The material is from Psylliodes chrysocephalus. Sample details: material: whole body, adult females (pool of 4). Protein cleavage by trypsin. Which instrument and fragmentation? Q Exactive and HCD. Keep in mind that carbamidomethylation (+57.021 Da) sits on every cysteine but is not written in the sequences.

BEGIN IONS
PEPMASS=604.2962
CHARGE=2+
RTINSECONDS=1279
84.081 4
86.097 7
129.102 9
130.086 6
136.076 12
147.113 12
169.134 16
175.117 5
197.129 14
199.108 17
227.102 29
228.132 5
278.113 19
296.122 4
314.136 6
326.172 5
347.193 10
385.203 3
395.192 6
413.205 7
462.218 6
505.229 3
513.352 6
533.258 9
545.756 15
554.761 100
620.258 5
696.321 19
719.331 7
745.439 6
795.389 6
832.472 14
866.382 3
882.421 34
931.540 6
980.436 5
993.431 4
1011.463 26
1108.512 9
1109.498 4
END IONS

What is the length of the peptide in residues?
Length: 11 residues.

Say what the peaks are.
147.113: y1 +K; 347.193: y3 +AE; 462.218: y4 +D; 533.258: y5 +A; 696.321: y6 +Y; 795.389: y7 +V; 882.421: y8 +S; 1011.463: y9 +E; 1108.512: y10 +P; 554.761: y10^2; 197.129: b2 +VP; 326.172: b3 +E; 413.205: b4 +S; 129.102: y1-H2O; 130.086: y1-NH3; 545.756: y10-H2O^2; 395.192: b4-H2O; 169.134: a2; 199.108: PE-CO internal; 227.102: PE internal; 296.122: PES-H2O internal; 314.136: PES internal; 84.081: Imm-K-NH3; 136.076: Imm-Y

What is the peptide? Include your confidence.
1) VPESVYADAEK - 99%

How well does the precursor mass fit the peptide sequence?
From the calculated m/z, 604.2957, an error of +0.8 ppm follows.